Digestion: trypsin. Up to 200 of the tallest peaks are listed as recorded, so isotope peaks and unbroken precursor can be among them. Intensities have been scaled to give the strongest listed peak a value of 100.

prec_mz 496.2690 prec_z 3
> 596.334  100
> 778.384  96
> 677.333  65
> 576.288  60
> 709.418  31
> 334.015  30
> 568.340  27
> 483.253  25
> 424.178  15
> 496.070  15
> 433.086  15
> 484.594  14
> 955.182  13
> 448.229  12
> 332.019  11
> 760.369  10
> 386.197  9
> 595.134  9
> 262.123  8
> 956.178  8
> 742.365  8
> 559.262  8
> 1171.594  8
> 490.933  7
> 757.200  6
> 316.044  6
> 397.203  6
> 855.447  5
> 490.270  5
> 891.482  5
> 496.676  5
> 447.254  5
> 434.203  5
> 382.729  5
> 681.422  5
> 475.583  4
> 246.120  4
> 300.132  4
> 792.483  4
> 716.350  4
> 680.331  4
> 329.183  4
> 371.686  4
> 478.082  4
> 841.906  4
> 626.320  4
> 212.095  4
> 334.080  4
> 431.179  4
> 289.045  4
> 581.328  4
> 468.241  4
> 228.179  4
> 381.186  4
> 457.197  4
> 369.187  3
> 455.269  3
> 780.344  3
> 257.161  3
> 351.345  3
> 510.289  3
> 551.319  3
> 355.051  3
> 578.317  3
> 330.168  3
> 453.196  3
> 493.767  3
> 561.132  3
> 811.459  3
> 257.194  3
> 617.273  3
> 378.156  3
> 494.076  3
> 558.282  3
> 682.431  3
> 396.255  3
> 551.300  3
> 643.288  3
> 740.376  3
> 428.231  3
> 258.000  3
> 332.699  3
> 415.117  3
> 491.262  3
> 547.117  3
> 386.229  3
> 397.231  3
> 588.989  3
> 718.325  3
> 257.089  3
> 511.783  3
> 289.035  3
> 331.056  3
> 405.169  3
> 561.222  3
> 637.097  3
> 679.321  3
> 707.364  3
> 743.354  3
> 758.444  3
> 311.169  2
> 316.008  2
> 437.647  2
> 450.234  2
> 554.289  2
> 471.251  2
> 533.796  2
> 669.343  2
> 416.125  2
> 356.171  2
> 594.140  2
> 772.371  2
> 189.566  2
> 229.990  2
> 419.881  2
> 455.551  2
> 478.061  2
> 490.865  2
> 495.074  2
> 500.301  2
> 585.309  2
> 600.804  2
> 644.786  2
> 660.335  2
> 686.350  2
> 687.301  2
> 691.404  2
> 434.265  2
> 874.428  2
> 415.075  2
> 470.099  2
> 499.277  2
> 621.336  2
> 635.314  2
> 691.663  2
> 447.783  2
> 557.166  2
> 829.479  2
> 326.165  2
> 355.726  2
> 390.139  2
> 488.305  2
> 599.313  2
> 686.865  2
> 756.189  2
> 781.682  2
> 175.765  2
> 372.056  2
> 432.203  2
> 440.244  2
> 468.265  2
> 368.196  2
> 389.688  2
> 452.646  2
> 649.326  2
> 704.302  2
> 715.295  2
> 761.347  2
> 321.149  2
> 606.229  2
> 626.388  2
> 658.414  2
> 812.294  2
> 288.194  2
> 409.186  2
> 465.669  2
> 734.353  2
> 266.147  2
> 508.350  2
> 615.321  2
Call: KADAPLITTQC[+57.0215]IR
Confidence: firm, 99%
PTMs: carbamidomethylation on C11; Chemical formula: C63H111N19O20S; Calculated monoisotopic mass: 1485.7973 Da; Intensity explained: 49%; Cleavages seen: 7 of 12; Neutral mass: 1485.785 Da; Termini: one end was not made by the enzyme
Labelled peaks:
- 596.33: b6
- 778.38: y6
- 677.33: y5
- 576.29: y4
- 709.42: b7
- 568.34: a6
- 483.25: b5
- 448.23: y3
- 760.37: y6-H2O
- 386.20: b4
- 559.26: y4-NH3
- 397.20: int DAPL
- 490.27: precursor-H2O³⁺
- 447.25: b9-H2O²⁺
- 681.42: a7
- 381.19: y6-NH3²⁺
- 578.32: y10-NH3²⁺
- 330.17: y5-H2O²⁺
- 493.77: y8-H2O²⁺
- 682.43: a7 13C
- 551.30: y9²⁺
- 511.78: b10-NH3²⁺
- 691.40: b7-H2O
- 874.43: y7-NH3
- 390.14: int TQC[+57.0215]
- 368.20: b4-H2O
- 389.69: y6²⁺
- 761.35: y6-NH3